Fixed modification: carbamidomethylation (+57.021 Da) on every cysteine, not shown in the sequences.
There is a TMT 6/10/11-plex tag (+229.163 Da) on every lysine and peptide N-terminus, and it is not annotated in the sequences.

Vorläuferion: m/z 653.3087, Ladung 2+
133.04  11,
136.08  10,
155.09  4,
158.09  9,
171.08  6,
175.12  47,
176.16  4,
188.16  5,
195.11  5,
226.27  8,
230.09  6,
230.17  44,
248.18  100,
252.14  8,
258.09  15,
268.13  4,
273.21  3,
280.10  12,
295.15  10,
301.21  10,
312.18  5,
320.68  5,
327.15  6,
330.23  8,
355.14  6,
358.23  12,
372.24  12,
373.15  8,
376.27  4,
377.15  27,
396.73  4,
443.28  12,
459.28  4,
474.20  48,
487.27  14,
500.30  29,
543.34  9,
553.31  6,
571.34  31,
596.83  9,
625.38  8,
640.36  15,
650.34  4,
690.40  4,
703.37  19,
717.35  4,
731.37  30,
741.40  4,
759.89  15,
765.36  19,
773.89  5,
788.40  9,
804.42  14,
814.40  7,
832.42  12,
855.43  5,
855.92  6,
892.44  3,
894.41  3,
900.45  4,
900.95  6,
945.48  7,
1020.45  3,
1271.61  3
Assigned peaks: y2+ +CT (280.10) | y3+ +P (377.15) | y4+ +P (474.20) | b1+ +A (301.21) | b2+ +A (372.24) | b3+ +A (443.28) | b4+ +G (500.30) | b5+ +A (571.34) | b6+ +C (731.37) | b7+ +T (832.42) | b7-H2O+ (814.40) | a1+ (273.21) | a5+ (543.34) | a6+ (703.37) | a7+ (804.42) | int PPC (355.14) | immonium C(cam) (133.04) | cleaved tag (230.17)
Potential peptides:
1) AAAGACTPPCT (99%)
Modifications: only the fixed ones
Precursor error: -2.1 ppm
Cleavages seen: 9 of 10
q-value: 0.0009
Protein: Isoform 2 of 28S rRNA (cytosine-C(5))-methyltransferase (NSUN5, Q96P11-2)
Protein positions: 456-466
Observed mass: 1304.603 Da
Stretches of unproven order: C10-T11

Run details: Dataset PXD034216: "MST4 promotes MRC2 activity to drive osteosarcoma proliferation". The origin of the sample is Homo sapiens. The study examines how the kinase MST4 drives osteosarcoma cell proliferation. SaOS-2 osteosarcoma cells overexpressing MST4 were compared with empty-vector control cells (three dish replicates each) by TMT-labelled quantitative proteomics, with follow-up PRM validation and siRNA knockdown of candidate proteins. The peptides come from proteins digested with trypsin. Instrument: Orbitrap Fusion; fragmentation: HCD.